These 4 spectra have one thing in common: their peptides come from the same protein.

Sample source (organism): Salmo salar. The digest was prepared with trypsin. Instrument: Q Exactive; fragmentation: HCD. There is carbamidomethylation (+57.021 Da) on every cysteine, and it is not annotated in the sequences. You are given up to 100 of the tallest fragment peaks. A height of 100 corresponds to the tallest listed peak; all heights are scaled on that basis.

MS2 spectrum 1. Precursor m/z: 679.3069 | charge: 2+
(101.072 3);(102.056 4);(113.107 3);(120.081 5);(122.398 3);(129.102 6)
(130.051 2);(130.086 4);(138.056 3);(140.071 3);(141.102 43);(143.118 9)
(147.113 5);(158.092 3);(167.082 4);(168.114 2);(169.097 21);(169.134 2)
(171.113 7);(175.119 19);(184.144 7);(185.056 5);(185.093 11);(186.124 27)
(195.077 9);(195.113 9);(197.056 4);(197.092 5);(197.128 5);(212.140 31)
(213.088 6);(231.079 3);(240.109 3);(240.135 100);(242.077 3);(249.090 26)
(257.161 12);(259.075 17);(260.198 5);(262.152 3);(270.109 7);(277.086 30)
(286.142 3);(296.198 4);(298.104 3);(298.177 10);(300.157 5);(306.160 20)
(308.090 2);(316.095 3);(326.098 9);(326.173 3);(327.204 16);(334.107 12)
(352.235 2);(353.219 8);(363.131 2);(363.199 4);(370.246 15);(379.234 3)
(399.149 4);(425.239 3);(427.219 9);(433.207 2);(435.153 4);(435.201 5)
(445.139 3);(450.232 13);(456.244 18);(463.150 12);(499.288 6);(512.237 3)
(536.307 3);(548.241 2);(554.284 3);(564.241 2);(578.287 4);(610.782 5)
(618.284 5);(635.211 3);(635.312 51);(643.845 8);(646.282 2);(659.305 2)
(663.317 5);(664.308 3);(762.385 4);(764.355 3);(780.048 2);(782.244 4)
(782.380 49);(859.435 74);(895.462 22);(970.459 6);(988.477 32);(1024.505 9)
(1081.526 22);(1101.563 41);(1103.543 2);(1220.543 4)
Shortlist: {"M(ox)EGELFGQSTSR": 0.99}
Peak assignments: 635.31 y6+, 782.38 y7+, 277.09 b2+, 249.09 a2+, 895.46 y8+, 1081.53 y10+, 175.12 y1+, 259.08 b2-H2O+, 450.23 y4+, 463.15 b4+, 334.11 b3+, 1024.51 y9+, 270.11 b3-CH4SO+, 213.09 b2-CH4SO+, 120.08 imm. F, 618.28 y6-NH3+, 300.16 internal GEL, 363.20 y3+, 399.15 b4-CH4SO+, 578.29 y5+, 435.15 a4+, 102.06 imm. E, 158.09 y1-NH3+, 512.24 b5-CH4SO+, 262.15 y2+, 101.07 imm. Q, 445.14 b4-H2O+, 316.10 b3-H2O+, 433.21 y4-NH3+, 659.31 b6-CH4SO+

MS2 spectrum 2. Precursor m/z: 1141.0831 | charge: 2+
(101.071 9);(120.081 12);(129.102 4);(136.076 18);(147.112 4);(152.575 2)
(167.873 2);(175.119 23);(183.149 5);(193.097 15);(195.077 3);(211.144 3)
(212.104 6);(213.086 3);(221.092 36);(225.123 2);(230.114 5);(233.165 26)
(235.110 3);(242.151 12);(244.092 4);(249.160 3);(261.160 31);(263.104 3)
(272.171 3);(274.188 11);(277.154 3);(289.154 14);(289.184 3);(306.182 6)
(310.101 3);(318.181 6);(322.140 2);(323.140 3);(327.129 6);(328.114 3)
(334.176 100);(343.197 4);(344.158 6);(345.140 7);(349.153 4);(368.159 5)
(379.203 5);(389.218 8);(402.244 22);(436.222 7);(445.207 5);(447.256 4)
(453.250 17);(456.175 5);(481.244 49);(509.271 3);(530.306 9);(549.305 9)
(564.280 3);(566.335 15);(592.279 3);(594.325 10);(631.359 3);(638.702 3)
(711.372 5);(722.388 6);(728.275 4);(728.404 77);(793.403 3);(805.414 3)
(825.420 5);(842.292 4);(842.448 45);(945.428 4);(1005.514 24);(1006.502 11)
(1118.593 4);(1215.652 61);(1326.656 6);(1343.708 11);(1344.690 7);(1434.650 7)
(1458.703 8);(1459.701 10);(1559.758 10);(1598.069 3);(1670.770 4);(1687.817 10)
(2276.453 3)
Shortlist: {"GYIFIQTDQPIYNPTQQVR": 0.99}
Peak assignments: 334.18 b3+, 728.40 y6+, 1215.65 y10+, 481.24 b4+, 842.45 y7+, 221.09 b2+, 261.16 internal IF, 233.17 internal IF-CO, 1005.51 y8+, 175.12 y1+, 402.24 y3+, 136.08 imm. Y, 453.25 a4+, 566.34 a5+, 193.10 a2+, 242.15 internal IQ, 120.08 imm. F, 1343.71 y11+, 274.19 y2+, 594.33 b5+, 530.31 y4+, 101.07 imm. Q, 389.22 internal FIQ, 345.14 internal QTD, 212.10 internal NP, 722.39 b6+, 327.13 internal QTD-H2O, 306.18 a3+, 711.37 y6-NH3+, 825.42 y7-NH3+, 183.15 internal PI-CO, 230.11 internal QT, 343.20 internal IQT, 1118.59 y9+, 244.09 internal DQ, 211.14 internal PI, 249.16 internal YI-CO, 277.15 internal YI, 631.36 y5+

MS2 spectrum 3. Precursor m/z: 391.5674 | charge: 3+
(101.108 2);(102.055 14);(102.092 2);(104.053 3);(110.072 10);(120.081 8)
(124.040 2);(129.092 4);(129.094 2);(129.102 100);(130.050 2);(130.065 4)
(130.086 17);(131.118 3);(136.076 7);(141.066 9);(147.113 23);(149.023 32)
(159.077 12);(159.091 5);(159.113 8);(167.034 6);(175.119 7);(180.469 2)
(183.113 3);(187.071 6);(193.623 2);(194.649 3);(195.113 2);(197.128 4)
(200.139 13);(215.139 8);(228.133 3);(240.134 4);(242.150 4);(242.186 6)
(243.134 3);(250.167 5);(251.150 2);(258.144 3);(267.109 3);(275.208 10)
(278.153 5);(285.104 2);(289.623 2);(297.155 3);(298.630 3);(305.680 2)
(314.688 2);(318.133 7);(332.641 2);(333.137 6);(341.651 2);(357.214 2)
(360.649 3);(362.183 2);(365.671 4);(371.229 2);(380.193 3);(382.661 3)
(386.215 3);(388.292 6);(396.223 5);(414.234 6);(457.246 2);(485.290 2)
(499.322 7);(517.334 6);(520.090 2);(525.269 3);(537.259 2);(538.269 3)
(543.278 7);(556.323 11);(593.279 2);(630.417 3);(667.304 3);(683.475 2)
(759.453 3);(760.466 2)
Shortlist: {"GEKVEIELKK": 0.99}
Peak assignments: 129.10 y1-H2O+, 147.11 y1+, 130.09 y1-NH3+, 102.06 imm. E, 159.08 a2+, 275.21 y2+, 543.28 b5+, 499.32 y4-H2O+, 187.07 b2+, 388.29 y3+, 414.23 b4+, 517.33 y4+, 396.22 b4-H2O+, 250.17 y4-H2O++, 630.42 y5+, 194.65 y3++, 297.16 b3-H2O+, 525.27 b5-H2O+, 371.23 y6-H2O++, 357.21 internal EKV, 101.11 imm. K

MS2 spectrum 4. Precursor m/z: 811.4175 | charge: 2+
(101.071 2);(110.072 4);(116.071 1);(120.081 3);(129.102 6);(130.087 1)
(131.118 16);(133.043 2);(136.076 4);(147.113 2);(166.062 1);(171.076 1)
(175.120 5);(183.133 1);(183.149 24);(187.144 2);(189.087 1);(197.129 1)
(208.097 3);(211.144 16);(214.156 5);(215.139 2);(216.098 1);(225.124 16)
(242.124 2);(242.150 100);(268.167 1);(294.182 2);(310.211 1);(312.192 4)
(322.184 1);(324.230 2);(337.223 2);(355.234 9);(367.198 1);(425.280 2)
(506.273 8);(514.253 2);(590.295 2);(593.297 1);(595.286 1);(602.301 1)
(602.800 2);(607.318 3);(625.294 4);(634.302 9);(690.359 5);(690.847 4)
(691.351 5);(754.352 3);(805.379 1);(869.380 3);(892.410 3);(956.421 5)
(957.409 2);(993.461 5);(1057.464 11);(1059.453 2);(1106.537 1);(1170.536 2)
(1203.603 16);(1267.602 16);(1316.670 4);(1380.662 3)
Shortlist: {"IQLPITSDM(ox)TPSFR": 0.99}
Peak assignments: 242.15 b2+, 183.15 internal LP-CO, 211.14 internal LP, 1267.60 y11+, 225.12 b2-NH3+, 1203.60 y11-CH4SO+, 1057.46 y9+, 355.23 b3+, 634.30 y11++, 506.27 y4+, 993.46 y9-CH4SO+, 214.16 a2+, 691.35 y12++ M+1, 690.36 y6-CH4SO+, 956.42 y8+, 175.12 y1+, 690.85 y12++, 312.19 internal PIT, 625.29 y11-H2O++, 754.35 y6+, 607.32 y5+, 1380.66 y12+, 869.38 y7+, 120.08 imm. F, 324.23 internal LPI, 101.07 imm. Q, 215.14 internal IT, 602.80 y11-CH4SO++ M+1, 187.14 internal IT-CO, 294.18 internal PIT-H2O, 590.30 y5-NH3+, 337.22 b3-H2O+, 1170.54 y10+, 514.25 internal PITSD, 322.18 y2+, 197.13 internal IT-H2O, 805.38 y7-CH4SO+, 602.30 y11-CH4SO++, 189.09 internal TS, 171.08 internal TS-H2O

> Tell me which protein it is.
Complement C4 (LOC106573398, A0ABM3EVL7).